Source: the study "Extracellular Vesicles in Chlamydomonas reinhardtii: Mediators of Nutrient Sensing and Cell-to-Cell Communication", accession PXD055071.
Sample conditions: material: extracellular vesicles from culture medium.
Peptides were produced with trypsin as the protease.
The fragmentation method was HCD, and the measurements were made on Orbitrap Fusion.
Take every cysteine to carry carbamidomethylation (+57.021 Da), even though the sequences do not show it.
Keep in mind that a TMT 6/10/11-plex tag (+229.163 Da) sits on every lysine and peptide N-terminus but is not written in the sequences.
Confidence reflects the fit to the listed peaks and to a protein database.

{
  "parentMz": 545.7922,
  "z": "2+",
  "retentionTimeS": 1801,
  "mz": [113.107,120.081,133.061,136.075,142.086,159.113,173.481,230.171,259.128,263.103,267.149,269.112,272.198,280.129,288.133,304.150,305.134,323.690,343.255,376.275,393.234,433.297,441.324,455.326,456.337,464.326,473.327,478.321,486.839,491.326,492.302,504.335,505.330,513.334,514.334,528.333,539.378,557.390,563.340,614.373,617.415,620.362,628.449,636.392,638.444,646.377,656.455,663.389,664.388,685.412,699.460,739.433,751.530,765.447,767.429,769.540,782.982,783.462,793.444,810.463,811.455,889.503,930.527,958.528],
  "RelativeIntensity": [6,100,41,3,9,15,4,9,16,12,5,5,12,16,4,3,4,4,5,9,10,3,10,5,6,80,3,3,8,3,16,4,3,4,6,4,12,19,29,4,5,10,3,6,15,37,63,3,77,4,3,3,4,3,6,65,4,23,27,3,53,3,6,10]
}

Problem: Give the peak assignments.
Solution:
y1 133.061
y2 280.129
b1 393.234
b2 492.302
b3 563.340
b4 664.388
b5 811.455
b6 958.528
y2-NH3 263.103
b4-H2O 646.377
b5-H2O 793.444
a4 636.392
a5 783.462
a6 930.527
immonium F 120.081
immonium Y 136.075
tag ion 230.171

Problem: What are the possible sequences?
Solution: YVATFFN (secure, 98%)

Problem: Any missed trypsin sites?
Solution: Missed cleavages: none.